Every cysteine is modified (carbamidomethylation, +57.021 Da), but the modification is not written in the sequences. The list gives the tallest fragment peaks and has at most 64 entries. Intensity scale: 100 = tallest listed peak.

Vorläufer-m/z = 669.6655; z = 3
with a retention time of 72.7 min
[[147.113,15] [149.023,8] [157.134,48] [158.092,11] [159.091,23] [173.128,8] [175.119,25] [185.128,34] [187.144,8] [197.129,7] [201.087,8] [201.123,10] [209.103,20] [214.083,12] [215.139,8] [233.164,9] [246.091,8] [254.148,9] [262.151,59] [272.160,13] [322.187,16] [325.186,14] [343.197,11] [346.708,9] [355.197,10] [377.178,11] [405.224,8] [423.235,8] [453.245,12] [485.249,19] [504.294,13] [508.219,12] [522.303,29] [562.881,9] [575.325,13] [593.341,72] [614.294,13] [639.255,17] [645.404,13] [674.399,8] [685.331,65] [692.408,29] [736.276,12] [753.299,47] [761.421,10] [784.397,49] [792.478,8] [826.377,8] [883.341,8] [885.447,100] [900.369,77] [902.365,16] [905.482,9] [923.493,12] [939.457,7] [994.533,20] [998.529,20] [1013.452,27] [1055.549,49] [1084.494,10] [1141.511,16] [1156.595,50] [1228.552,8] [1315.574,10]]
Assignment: HAITVAVSSGALFNMMDSR [confident, 99%]
Mods: none | Cleavages seen: 17 of 18 | Residues whose order the peaks leave open: H1-A2
Marked peaks: 157.134 = internal-AI-CO, 158.092 = y1-NH3, 173.128 = internal-TV-CO, 175.119 = y1, 185.128 = internal-AI, 187.144 = internal-IT-CO, 197.129 = internal-IT-H2O, 201.123 = internal-TV, 209.103 = b2, 215.139 = internal-IT, 246.091 = internal-NM, 254.148 = internal-TVA-H2O, 262.151 = y2, 272.160 = internal-TVA, 322.187 = b3, 346.708 = b7(2+), 377.178 = y3, 405.224 = b4-H2O, 423.235 = b4, 453.245 = b10-H2O(2+), 504.294 = b5-H2O, 508.219 = y4, 522.303 = b5, 575.325 = b6-H2O, 593.341 = b6, 639.255 = y5, 674.399 = b7-H2O, 692.408 = b7, 736.276 = y6-NH3, 753.299 = y6, 883.341 = y7-NH3, 900.369 = y7, 905.482 = b10-H2O, 923.493 = b10, 994.533 = b11, 1013.452 = y8, 1084.494 = y9, 1141.511 = y10, 1228.552 = y11, 1315.574 = y12

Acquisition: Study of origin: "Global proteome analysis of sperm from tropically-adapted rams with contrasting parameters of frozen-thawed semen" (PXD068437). organism=Ovis aries. Conditions of this sample: strain: hair sheep. Peptides were produced with trypsin as the protease. Spectra from Q Exactive Plus.